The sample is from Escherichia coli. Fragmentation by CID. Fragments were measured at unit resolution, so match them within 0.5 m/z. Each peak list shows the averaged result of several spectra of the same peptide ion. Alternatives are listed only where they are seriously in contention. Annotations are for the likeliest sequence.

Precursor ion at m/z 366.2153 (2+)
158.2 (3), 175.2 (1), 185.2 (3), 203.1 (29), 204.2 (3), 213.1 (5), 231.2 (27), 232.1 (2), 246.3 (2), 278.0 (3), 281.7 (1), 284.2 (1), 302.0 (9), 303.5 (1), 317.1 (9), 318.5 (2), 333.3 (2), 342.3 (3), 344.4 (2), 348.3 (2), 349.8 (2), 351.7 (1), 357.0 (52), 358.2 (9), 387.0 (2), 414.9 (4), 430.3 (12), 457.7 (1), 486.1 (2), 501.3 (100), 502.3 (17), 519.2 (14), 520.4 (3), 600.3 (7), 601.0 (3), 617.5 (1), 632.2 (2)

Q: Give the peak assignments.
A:
246.3: y2 +AR
317.1: y3 +A
430.3: y4 +L
501.3: y5 +A
600.3: y6 +V
231.2: b2 +MV
302.0: b3 +A
213.1: b2-H2O
203.1: a2
357.0: precursor-H2O++
502.3: y5 isotope

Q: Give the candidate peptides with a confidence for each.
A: MVALAAR
Probability correct: 99%

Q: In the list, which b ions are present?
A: b2 and b3.

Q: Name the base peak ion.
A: The m/z 501.3 peak is y5, meaning the last 5 residues (ALAAR), charge 1+.